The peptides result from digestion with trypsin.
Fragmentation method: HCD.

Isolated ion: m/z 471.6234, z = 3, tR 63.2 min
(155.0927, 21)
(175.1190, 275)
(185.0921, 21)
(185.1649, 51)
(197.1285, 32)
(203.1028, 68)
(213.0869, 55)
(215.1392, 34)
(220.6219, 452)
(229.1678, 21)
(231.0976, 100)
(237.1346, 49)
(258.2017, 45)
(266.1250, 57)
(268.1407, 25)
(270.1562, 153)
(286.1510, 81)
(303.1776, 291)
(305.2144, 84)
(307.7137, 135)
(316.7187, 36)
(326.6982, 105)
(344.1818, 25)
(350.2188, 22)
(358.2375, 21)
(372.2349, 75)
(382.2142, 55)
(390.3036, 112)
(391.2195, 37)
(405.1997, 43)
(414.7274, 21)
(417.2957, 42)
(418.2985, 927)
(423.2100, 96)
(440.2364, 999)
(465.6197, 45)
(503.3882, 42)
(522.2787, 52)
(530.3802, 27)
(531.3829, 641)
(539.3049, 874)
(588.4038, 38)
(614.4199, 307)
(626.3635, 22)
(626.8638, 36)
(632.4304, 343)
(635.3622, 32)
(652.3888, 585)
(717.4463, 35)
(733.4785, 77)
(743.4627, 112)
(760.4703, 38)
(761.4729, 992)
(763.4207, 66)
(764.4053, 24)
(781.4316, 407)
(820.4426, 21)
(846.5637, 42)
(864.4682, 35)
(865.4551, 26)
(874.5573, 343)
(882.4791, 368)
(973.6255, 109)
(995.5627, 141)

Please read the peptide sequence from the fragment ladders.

The neutral mass of the precursor (m/z 471.6234, 3+) is 1411.848 Da.

y series, read from the C-terminus, starting from water plus a proton (19.018):
y1 175.1190: +156.1012 = R
y2 303.1776: +128.0586 = Q
y3 440.2364: +137.0588 = H
y4 539.3049: +99.0685 = V
y5 652.3888: +113.0839 = L/I
y6 781.4316: +129.0428 = E
y7 882.4791: +101.0475 = T
y8 995.5627: +113.0836 = L/I
From the last y ion up to MH+: 417.29 = L/I with the terminal +304.21

b-ion series, N-terminus onward, starting at 1.007 (a proton):
b1 418.2985: +417.2912 = L/I with the terminal +304.21
b2 531.3829: +113.0844 = L/I
b3 632.4304: +101.0475 = T
b4 761.4729: +129.0425 = E
b5 874.5573: +113.0844 = L/I
b6 973.6255: +99.0682 = V
Delta mass, final b ion to full peptide (MH+ minus water): 421.22 = unidentified residues

With a calculated mass of 1411.847 Da, [TMTpro]-LITELVHQR is the matched peptide. Note that the steps do not separate L from I.

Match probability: 0.99
Interpreted peaks:
y3 440.2364
b4 761.4729
b1 418.2985
y4 539.3049
b2 531.3829
y5 652.3888
y3(2+) 220.6219
y6 781.4316
y7 882.4791
b3 632.4304
b5 874.5573
b3-H2O 614.4199
y2 303.1776
y1 175.1190
y4(2+) 270.1562
y8 995.5627
a1 390.3036
b4-H2O 743.4627
b6 973.6255
y5(2+) 326.6982
TE internal 231.0976
y3-NH3 423.2100
whole tag 305.2144
y2-NH3 286.1510
a4 733.4785
TE-CO internal 203.1028
y6-H2O 763.4207
HQ internal 266.1250
y6-H2O(2+) 382.2142
TE-H2O internal 213.0869
y4-NH3 522.2787
VH internal 237.1346
precursor-H2O(3+) 465.6197
a5 846.5637
a2 503.3882
y6(2+) 391.2195
y7-H2O 864.4682
IT internal 215.1392
y5-NH3 635.3622
IT-H2O internal 197.1285
y7-NH3 865.4551
ITE internal 344.1818
y6-NH3 764.4053
LVH internal 350.2188